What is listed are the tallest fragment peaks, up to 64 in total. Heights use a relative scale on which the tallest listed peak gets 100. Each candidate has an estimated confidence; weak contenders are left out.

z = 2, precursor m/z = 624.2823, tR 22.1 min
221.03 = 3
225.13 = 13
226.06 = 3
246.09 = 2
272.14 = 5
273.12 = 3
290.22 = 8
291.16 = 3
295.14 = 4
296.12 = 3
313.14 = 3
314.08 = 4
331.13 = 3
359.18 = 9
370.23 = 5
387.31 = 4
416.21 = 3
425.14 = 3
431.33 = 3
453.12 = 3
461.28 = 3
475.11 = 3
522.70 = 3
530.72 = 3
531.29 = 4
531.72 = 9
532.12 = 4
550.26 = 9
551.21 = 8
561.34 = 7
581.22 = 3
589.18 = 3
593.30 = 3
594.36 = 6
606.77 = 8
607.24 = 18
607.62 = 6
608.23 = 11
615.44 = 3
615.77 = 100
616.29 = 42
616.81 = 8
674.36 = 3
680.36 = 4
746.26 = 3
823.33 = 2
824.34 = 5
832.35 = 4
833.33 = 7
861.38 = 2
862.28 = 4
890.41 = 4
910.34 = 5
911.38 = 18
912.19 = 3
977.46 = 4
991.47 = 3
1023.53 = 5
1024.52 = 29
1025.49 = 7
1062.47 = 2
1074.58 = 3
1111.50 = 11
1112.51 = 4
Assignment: HSLSGSEYPDR
ID confidence: confident
Formula: C52H78N16O20 | Calculated monoisotopic mass: 1246.5578 Da | Precursor error: -6.2 ppm | Share of listed intensity explained: 34% | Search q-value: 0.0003 | Protein's organism: Prymnesium parvum | Residues whose order the peaks leave open: H1-S2, G5-E7, D10-R11
Ions assigned: parent-H2O++ (615.77); b2 (225.13); y4 (550.26); y2 (290.22); y2-H2O (272.14); y9 (1023.53); y8 (910.34); y3-NH3 (370.23); b7-H2O (680.36); y3 (387.31); b4 (425.14); y7 (823.33); b8 (861.38)

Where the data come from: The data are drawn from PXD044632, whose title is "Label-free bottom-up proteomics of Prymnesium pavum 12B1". Sample species: Prymnesium parvum. The sample: strain: 12B1; material: lyophilized cell pellet; extract: tryptic peptides (urea/SDS lysate). The peptides result from digestion with trypsin. The instrument was Orbitrap Fusion, and the fragmentation method was CID. Low-resolution MS/MS; allow 0.5 m/z on fragment masses.